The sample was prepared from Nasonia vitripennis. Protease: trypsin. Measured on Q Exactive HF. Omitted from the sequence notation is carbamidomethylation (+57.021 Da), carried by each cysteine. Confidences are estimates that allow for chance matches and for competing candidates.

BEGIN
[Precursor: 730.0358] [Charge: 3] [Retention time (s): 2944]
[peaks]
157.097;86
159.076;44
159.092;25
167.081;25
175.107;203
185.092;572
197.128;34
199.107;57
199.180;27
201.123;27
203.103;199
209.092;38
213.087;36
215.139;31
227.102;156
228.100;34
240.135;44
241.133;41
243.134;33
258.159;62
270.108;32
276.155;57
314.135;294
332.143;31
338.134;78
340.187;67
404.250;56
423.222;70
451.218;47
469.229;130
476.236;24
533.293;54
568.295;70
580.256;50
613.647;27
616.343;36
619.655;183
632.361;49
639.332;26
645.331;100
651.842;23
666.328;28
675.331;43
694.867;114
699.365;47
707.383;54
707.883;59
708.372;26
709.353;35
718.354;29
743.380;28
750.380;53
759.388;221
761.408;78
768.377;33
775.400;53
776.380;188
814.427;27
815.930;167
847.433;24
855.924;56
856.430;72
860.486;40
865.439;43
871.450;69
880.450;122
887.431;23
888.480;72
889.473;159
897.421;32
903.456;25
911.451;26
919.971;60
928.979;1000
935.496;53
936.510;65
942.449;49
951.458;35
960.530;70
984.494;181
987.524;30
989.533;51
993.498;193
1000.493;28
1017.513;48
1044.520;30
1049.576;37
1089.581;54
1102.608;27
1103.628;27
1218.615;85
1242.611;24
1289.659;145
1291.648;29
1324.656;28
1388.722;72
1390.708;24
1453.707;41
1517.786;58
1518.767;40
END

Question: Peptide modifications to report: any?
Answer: The answer is no.

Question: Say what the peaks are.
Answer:
y2 +EK 276.155
y3 +K 404.250
y4 +E 533.293
y5 +V 632.361
y6 +E 761.408
y8 +AK 960.530
y9 +E 1089.581
y10 +E 1218.615
y11 +A 1289.659
y11++ 645.331
y12 +V 1388.722
y12++ 694.867
y13++ +E 759.388
y14++ +I 815.930
y15++ +E 880.450
y16++ +P 928.979
y16+++ 619.655
y17++ +E 993.498
b2 +TT 203.103
b3 +E 332.143
y13-H2O++ 750.380
y15-H2O++ 871.450
y16-H2O++ 919.971
y17-H2O++ 984.494
b2-H2O 185.092
b3-H2O 314.135
a2 175.107
int EP-CO 199.107
int EP-H2O 209.092
int EI-CO 215.139
int EP 227.102
int EI 243.134
int PEI 340.187
int EPEI 469.229
int PEIEV 568.295
int PEIEVA 639.332

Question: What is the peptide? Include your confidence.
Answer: TTEPEIEVAEEAKEVEKEK [99%]